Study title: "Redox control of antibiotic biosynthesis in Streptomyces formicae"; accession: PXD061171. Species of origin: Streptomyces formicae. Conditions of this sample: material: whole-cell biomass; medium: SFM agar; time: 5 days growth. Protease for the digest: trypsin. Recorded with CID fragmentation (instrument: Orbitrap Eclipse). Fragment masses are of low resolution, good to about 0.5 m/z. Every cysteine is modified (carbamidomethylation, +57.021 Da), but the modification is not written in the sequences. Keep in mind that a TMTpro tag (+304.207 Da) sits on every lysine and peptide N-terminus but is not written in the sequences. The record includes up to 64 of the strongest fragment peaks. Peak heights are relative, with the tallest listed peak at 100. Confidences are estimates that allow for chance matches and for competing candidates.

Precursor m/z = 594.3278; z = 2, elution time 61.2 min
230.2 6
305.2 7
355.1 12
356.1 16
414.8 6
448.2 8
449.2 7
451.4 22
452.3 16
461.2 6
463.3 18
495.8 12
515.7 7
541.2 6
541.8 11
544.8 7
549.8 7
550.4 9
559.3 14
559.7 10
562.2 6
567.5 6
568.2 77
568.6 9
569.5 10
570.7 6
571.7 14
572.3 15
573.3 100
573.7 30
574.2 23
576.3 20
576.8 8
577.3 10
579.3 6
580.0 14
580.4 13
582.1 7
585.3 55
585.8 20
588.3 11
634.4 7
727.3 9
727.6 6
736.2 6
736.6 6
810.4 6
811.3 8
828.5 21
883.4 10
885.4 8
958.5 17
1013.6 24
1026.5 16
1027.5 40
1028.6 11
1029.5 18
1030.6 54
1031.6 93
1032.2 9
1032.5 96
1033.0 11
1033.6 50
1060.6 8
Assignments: 461.2 -> y4; 736.2 -> y6; 580.4 -> b2; 727.3 -> b3; 828.5 -> b4; 885.4 -> b5; 1013.6 -> b6; 562.2 -> b2-H2O; 810.4 -> b4-H2O; 811.3 -> b4-NH3; 585.3 -> precursor-H2O++
Best match: FQFTGQR
Confidence: medium, 80%
Alternative assignments: other (very low, 20%)